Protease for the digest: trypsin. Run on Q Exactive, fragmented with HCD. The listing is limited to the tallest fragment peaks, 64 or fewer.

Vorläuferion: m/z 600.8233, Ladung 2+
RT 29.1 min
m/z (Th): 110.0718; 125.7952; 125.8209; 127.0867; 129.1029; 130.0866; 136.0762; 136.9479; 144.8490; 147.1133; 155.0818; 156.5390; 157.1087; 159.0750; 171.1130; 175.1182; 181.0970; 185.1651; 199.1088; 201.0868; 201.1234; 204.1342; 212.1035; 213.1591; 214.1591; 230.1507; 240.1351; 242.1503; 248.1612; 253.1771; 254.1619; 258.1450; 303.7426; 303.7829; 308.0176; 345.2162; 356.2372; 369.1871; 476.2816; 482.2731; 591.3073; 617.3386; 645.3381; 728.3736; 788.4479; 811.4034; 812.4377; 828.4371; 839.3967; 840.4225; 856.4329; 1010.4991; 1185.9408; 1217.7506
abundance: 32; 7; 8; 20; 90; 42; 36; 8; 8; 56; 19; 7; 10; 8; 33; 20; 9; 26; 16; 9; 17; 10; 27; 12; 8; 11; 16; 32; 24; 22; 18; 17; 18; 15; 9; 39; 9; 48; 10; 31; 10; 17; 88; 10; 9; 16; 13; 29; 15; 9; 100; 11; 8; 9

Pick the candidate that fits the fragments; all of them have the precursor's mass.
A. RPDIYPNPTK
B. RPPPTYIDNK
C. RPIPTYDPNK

Option A, RPDIYPNPTK. Matched b and y ions by option: 8 for A, 2 for B and 2 for C.

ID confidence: confident
Peak identities: 129.10 (y1-H2O); 130.09 (y1-NH3); 136.08 (imm(Y)); 147.11 (y1); 171.11 (PT-CO internal); 181.10 (PT-H2O internal); 199.11 (PT internal); 212.10 (PN internal); 230.15 (y2-H2O); 248.16 (y2); 254.16 (b2); 345.22 (y3); 369.19 (b3); 482.27 (b4); 617.34 (a5); 645.34 (b5); 828.44 (a7); 856.43 (b7)